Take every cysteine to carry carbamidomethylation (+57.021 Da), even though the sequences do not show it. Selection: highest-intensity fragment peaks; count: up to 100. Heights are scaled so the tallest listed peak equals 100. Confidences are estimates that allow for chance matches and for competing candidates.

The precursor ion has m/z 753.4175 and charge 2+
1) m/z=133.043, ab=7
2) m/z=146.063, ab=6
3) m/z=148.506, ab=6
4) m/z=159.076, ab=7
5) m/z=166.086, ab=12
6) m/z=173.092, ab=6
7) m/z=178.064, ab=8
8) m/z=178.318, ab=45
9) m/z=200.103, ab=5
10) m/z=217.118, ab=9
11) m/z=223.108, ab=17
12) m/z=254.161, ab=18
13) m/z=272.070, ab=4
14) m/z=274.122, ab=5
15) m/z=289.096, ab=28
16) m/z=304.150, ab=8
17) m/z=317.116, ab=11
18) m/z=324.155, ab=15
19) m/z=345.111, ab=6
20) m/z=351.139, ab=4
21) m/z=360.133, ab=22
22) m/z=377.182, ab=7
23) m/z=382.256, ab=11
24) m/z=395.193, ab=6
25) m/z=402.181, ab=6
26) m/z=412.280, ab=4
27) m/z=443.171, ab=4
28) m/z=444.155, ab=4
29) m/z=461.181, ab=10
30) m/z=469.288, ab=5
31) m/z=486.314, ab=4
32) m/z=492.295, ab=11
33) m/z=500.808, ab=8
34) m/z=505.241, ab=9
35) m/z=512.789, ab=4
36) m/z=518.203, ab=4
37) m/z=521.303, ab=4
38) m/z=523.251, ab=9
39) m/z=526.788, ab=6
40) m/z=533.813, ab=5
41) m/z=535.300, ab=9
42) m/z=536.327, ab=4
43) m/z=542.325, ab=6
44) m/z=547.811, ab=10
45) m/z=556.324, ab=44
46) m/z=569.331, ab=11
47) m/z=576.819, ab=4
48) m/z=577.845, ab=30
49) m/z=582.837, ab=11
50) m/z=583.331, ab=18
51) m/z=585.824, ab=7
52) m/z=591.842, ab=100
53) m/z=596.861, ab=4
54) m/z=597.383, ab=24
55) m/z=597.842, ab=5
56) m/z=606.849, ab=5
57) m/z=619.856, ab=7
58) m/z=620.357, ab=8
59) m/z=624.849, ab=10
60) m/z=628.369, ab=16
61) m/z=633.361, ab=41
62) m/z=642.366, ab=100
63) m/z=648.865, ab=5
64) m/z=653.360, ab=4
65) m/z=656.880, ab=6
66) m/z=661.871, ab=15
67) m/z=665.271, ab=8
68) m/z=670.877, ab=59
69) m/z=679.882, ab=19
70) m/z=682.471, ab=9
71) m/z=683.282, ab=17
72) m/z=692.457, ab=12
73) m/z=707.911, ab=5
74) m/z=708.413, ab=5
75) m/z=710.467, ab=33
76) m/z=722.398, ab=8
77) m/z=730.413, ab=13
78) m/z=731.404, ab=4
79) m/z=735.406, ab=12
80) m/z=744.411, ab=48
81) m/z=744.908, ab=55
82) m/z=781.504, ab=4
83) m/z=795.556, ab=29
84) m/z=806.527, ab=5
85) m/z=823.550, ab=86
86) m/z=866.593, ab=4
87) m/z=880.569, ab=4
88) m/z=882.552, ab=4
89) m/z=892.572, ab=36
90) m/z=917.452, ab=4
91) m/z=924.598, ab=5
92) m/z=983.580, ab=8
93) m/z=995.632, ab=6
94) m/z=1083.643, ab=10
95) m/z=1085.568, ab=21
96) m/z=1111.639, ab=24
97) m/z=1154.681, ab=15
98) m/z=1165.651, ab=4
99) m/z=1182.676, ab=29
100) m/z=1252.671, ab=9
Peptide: PRKSKLICQATGF (99%)
Formula: C66H112N20O18S
Calculated mass: 1504.8184 Da
Intensity explained: 70%
Bonds covered: 11 of 12
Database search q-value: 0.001
Neutral mass: 1504.820 Da
Specificity: one end was not made by the enzyme
Peak labels:
- b11^2, 642.366
- b10^2, 591.842
- b7, 823.550
- b12^2, 670.877
- precursor-17^2, 744.908
- precursor-18^2, 744.411
- b9^2, 556.324
- b11-18^2, 633.361
- b6, 710.467
- a7, 795.556
- b10, 1182.676
- internal CQ, 289.096
- b9, 1111.639
- b5, 597.383
- internal CQA, 360.133
- b2, 254.161
- b10-17^2, 583.331
- y2, 223.108
- y6, 683.282
- a10, 1154.681
- y3, 324.155
- b12-18^2, 661.871
- y1, 166.086
- b6-18, 692.457
- b8^2, 492.295
- b3, 382.256
- b10-18^2, 582.837
- a9, 1083.643
- internal CQAT, 461.181
- b9-17^2, 547.811
- a6, 682.471
- y11, 1252.671
- y5, 523.251
- y5-18, 505.241
- y6-18, 665.271
- b8, 983.580
- y4-18, 377.182
- imm(C(cam)), 133.043
- internal TG, 159.076
- internal ICQ, 402.181
- y4, 395.193
- internal AT, 173.092
- b4, 469.288
- internal QA, 200.103
- b7-17, 806.527
- internal IC, 274.122
- b10-17, 1165.651
- b7^2, 412.280

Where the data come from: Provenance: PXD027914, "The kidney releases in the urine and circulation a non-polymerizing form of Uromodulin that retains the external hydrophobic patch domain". Species sampled: Homo sapiens. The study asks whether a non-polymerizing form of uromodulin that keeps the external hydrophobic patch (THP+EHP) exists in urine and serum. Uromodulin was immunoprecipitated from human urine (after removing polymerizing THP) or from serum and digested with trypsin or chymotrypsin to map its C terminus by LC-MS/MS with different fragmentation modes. Experimental condition: method: Orbitrap Fusion Lumos, chymotrypsin digest, EThcD. The peptides result from digestion with chymotrypsin. The data were collected using HCD fragmentation.